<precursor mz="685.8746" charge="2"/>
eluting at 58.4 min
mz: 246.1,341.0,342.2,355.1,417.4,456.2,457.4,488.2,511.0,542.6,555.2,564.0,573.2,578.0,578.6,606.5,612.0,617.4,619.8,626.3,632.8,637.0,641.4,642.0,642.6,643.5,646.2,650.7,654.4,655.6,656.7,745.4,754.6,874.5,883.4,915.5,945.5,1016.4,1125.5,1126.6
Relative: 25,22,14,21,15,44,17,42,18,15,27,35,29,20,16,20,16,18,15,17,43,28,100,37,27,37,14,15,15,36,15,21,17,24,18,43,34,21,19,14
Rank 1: IIQAAEQEAK[Carbamyl]RA [probable]
Modifications: carbamylation on K10 | Chemical formula: C57H99N19O20 | Monoisotopic mass: 1369.7314 Da | Error: +2.4 ppm | Matched intensity: 38% | Cleavages seen: 9 of 11 | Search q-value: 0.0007 | From protein: HVA22-like protein (LOC123079118, A0A9R1F747) | Location: 145-156 | Observed mass: 1369.735 Da | Stretches of unproven order: A9-K10
Labelled peaks:
m/z 246.1: y2
m/z 488.2: y4
m/z 617.4: y5
m/z 745.4: y6
m/z 874.5: y7
m/z 945.5: y8
m/z 1016.4: y9
m/z 573.2: y10^2+
m/z 355.1: b3
m/z 626.3: b6
m/z 883.4: b8
m/z 1125.5: b10
m/z 641.4: b11^2+

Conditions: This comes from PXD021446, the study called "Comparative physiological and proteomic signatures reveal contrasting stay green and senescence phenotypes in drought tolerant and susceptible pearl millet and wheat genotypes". The study covers Triticum aestivum and [Pennisetum] glaucum subsp. monodii. The sample: extract: total protein, SDS-PAGE pre-fractionated, in-gel tryptic digest. Protease for the digest: trypsin. Tandem mass spectra were obtained on LTQ Orbitrap Elite by means of CID fragmentation. Fragment tolerance: 0.5 m/z.